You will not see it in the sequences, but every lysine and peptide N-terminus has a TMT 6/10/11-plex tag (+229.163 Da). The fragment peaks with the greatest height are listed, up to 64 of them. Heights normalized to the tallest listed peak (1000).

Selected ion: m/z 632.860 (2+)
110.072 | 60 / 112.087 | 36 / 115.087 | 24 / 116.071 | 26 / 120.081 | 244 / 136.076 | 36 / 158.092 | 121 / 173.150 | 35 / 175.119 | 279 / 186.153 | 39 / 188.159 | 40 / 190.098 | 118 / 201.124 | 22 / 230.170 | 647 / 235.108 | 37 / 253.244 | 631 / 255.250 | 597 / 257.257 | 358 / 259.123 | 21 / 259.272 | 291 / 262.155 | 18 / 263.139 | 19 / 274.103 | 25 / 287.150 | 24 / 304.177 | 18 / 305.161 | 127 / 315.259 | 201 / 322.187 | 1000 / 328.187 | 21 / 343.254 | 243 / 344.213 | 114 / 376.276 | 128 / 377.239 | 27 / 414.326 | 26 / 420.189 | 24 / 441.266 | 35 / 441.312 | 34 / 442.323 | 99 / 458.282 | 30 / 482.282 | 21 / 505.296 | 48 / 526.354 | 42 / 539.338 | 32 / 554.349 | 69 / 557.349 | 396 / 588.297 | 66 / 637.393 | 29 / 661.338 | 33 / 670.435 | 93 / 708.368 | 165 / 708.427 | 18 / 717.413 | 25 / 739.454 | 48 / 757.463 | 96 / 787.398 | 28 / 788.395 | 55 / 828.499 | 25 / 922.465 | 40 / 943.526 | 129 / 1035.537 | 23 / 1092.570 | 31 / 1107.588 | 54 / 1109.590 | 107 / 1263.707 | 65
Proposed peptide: IVDLSADFR (0.99)
Calculated mass: 1263.7026 Da
Matched intensity: 55%
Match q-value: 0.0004
From protein: Probable N-acetyl-gamma-glutamyl-phosphate reductase, chloroplastic (KIW84_063014, A0A9D5A921)
Precursor neutral mass: 1263.705 Da
Order taken from the database: none
Annotation: {"R-NH3 immonium": 112.087, "F immonium": 120.081, "y1-NH3": 158.092, "y1": 175.119, "internal-LS": 201.124, "cleaved tag": 230.170, "internal-SAD": 274.103, "y2-H2O": 304.177, "y2-NH3": 305.161, "a1": 315.259, "y2": 322.187, "internal-VDL": 328.187, "b1": 343.254, "a2": 414.326, "y3-NH3": 420.189, "b2": 442.323, "b3-H2O": 539.338, "b3": 557.349, "b4": 670.435, "y6": 708.368, "b5-H2O": 739.454, "b5": 757.463, "b6": 828.499, "y8": 922.465, "b7": 943.526}

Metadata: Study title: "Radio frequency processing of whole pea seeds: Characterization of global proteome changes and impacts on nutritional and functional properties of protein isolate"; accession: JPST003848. Sampled organism(s): Lathyrus oleraceus subsp. oleraceus. Sample details: material: seed protein isolate. The peptides result from digestion with trypsin. The data come from Q Exactive.